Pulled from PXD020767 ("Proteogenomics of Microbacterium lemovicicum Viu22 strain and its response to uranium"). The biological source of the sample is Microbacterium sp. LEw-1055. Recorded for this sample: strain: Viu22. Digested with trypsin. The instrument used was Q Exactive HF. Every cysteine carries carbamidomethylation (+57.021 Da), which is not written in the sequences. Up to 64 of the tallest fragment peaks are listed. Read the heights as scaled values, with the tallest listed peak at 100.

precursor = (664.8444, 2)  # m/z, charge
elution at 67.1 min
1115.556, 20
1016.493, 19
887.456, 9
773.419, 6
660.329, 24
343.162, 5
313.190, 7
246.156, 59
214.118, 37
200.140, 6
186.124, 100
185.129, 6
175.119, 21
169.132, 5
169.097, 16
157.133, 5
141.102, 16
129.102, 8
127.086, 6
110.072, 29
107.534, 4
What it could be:
#1 NVVENLGEIDAR: confident
Formula: C55H93N17O21 | Monoisotopic mass: 1327.6732 Da | Cleavages seen: 7 of 11 | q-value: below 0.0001 | Observed mass: 1327.674 Da
Assigned peaks: y1 at 175.119 | a2 at 186.124 | b2 at 214.118 | y2 at 246.156 | b3 at 313.190 | internal-VEN at 343.162 | y6 at 660.329 | y7 at 773.419 | y8 at 887.456 | y9 at 1016.493 | y10 at 1115.556